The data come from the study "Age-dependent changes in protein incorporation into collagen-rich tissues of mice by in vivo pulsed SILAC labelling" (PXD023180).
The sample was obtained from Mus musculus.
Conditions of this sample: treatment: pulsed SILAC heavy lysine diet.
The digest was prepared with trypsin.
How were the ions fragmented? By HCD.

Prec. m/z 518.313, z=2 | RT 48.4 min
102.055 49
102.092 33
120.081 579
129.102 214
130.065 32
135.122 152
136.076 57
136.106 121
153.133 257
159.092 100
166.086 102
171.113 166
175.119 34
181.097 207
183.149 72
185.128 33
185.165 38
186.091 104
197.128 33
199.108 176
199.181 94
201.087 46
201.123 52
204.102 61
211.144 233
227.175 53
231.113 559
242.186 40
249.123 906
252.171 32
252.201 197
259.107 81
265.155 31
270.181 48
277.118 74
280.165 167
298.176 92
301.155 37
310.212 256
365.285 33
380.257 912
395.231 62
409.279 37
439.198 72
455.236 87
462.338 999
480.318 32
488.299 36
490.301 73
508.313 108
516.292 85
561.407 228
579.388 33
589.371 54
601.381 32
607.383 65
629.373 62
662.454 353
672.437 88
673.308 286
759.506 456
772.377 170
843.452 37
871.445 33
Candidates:
1. EFPTVPLVK(+6.02) (prob. 99%)
PTMs: a heavy SILAC label on K9
Molecular formula: C44[13C]6H80N10O13
Matched intensity: 71%
Bond coverage: 7 of 8
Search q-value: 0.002
From protein: UTP--glucose-1-phosphate uridylyltransferase (Ugp2, Q91ZJ5)
Residues: 423-431
Precursor neutral mass: 1034.611 Da
Annotated peaks:
102.055 49 a1
102.092 33 n/a
120.081 579 immonium F
129.102 214 n/a
130.065 32 n/a
135.122 152 y1-H2O
136.076 57 n/a
136.106 121 y1-NH3
153.133 257 y1
159.092 100 n/a
166.086 102 n/a
171.113 166 int PT-CO
175.119 34 n/a
181.097 207 int PT-H2O
183.149 72 int PL-CO
185.128 33 n/a
185.165 38 n/a
186.091 104 n/a
197.128 33 int VP
199.108 176 int PT
199.181 94 n/a
201.087 46 n/a
201.123 52 int TV
204.102 61 n/a
211.144 233 int PL
227.175 53 n/a
231.113 559 n/a
242.186 40 n/a
249.123 906 a2
252.171 32 n/a
252.201 197 y2
259.107 81 b2-H2O
265.155 31 n/a
270.181 48 n/a
277.118 74 b2
280.165 167 int PTV-H2O
298.176 92 int PTV
301.155 37 n/a
310.212 256 int VPL
365.285 33 y3
380.257 912 y7++
395.231 62 int PTVP
409.279 37 int VPLV
439.198 72 n/a
455.236 87 n/a
462.338 999 y4
480.318 32 n/a
488.299 36 n/a
490.301 73 n/a
508.313 108 int PTVPL
516.292 85 n/a
561.407 228 y5
579.388 33 n/a
589.371 54 n/a
601.381 32 n/a
607.383 65 int PTVPLV
629.373 62 n/a
662.454 353 y6
672.437 88 n/a
673.308 286 n/a
759.506 456 y7
772.377 170 n/a
843.452 37 n/a
871.445 33 n/a